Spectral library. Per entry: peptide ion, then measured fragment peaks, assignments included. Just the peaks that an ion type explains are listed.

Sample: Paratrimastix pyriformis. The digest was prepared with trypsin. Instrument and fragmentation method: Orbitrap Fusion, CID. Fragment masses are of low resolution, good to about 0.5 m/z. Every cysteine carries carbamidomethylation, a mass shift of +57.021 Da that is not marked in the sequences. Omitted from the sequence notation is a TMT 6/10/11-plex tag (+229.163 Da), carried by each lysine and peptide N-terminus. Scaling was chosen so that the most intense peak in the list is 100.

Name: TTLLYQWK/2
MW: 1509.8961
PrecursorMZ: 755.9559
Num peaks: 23
303.45 7 a1
331.30 15 b1
376.33 36 y1
414.29 7 b2-H2O
432.28 22 b2
517.34 15 a3
527.35 10 b3-H2O
545.31 61 b3
562.31 68 y2
658.39 95 b4
659.57 9 b4 isotope
672.40 11 y3-H2O
673.40 16 y3-NH3
690.41 57 y3
747.09 82 parent-H2O++
821.42 46 b5
853.45 100 y4
921.67 8 a6
949.65 64 b6
966.66 74 y5
1079.74 28 y6
1135.68 18 b7
1180.75 47 y7
Conf.: very high